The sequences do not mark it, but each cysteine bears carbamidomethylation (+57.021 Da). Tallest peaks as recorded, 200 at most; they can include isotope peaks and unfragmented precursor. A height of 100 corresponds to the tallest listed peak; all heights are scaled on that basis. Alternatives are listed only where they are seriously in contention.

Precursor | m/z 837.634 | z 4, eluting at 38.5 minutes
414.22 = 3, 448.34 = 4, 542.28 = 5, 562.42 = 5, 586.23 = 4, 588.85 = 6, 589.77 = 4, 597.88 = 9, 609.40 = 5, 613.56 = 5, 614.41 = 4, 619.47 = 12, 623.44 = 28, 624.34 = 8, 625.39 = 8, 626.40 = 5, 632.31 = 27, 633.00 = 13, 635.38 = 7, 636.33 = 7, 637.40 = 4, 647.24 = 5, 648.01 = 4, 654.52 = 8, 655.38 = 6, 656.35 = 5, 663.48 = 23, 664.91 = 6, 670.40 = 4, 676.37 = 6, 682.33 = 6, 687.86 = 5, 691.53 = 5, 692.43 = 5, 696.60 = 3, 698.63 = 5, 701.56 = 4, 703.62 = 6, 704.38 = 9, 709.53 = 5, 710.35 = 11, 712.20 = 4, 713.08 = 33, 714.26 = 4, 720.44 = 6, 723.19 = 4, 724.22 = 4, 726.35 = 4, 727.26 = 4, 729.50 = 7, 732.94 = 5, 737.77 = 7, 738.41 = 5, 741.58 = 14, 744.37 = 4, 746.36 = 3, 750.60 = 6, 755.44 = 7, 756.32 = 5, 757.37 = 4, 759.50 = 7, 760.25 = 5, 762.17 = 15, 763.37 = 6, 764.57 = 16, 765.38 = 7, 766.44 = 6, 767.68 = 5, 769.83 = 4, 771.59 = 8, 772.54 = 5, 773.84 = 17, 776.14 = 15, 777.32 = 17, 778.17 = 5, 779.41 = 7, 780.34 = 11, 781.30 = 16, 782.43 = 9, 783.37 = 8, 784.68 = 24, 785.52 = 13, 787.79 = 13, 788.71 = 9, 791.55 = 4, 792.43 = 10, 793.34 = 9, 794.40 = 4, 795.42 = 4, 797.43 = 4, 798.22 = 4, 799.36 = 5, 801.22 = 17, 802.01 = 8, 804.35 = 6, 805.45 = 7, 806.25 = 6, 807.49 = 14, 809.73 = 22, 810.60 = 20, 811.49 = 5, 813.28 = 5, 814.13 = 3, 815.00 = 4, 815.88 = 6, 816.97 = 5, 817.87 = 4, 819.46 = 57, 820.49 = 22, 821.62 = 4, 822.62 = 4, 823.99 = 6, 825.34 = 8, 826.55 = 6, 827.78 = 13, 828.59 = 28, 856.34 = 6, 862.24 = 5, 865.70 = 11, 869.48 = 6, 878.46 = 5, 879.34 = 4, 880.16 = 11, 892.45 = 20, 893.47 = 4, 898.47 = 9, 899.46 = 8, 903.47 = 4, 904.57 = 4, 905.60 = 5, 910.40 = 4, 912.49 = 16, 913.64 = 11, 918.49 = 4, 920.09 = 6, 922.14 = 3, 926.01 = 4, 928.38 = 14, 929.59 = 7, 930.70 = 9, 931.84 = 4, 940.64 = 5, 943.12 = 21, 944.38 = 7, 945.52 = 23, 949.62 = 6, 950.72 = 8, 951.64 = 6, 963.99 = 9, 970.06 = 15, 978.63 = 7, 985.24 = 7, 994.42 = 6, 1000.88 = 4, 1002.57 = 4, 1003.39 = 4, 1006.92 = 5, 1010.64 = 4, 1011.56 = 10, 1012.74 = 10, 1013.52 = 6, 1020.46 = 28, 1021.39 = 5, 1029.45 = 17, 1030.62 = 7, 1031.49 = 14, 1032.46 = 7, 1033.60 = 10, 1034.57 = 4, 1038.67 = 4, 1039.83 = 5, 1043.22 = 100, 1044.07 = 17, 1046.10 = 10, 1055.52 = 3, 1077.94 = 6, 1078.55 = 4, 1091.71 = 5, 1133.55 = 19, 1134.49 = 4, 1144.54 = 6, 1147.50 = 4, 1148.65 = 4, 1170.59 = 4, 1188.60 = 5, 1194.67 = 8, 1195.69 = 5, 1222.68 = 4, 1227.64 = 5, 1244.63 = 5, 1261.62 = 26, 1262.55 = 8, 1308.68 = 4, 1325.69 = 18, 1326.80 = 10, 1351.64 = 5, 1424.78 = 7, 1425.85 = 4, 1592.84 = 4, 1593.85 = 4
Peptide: VLVEGHEDDLDEVAAHPEEPHTFATACSSGK
Assignment confidence: very high
PTMs: only the fixed ones | Elemental formula: C142H215N39O53S | Theoretical neutral mass: 3346.5048 Da | Bond coverage: 11 of 30 | From protein: EML-like second beta-propeller domain-containing protein (CHLRE_06g303400v5, A0A2K3DR49) | Protein's organism: Chlamydomonas reinhardtii
What each peak is:
632.31	y12++
635.38	b6
710.35	y7
764.57	b7
765.38	b7 iso1
773.84	b21+++
781.30	y8
782.43	y8 iso1
809.73	y15++
865.70	b16++
928.38	y9
994.42	b9
1029.45	y10
1030.62	y10 iso1
1043.22	b19++
1046.10	y29+++
1351.64	b12

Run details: The sample under study is from Chlamydomonas reinhardtii. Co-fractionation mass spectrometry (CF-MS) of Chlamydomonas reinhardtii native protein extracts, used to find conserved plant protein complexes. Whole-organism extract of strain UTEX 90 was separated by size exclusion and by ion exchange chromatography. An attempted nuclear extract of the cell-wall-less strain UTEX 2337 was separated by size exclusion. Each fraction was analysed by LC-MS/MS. Recorded for this sample: run type: fraction series; material: whole cells; fraction: 50. Proteolysis was carried out with trypsin. Peptides were fragmented with CID. Fragment m/z values are accurate only to about 0.5.